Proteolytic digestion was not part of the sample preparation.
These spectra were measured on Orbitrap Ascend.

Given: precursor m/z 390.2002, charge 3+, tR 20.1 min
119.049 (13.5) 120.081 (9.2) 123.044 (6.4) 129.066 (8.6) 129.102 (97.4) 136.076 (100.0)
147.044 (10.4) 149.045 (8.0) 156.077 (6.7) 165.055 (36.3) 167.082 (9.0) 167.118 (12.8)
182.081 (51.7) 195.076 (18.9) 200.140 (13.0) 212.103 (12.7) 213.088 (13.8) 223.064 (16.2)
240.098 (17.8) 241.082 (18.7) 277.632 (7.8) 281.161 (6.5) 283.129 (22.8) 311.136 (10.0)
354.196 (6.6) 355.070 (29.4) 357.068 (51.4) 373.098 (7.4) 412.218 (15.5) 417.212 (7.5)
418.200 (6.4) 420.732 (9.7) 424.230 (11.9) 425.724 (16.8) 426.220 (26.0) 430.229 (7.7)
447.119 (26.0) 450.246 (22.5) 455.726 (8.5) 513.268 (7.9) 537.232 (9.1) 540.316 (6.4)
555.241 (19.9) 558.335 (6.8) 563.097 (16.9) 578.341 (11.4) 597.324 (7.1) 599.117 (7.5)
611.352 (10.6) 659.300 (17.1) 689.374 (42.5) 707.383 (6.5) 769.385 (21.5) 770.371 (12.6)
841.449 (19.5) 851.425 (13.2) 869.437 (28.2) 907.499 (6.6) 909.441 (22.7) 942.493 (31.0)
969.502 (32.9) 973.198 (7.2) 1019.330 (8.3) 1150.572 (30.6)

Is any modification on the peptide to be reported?
No, none to report.

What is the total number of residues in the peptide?
It has 10 residues.

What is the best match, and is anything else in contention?
QEAKDSKVTY
How sure: 0.99

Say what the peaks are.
{"imm(Y)": 136.076, "y1": 182.081, "b2-H2O": 240.098, "b2-NH3": 241.082, "b5-H2O^2": 277.632, "y2": 283.129, "b3-H2O": 311.136, "y7-NH3^2": 412.218, "y7^2": 420.732, "DSKV internal": 430.229, "b5-NH3": 555.241, "y5": 597.324, "b6": 659.300, "b7-H2O": 769.385, "b7-NH3": 770.371, "b8-NH3": 869.437, "b9-H2O": 969.502}
Further peaks fit a co-eluting peptide: EESDEKQRF (3+), giving y3 450.246, y4 578.341, y5 707.383, y7 909.441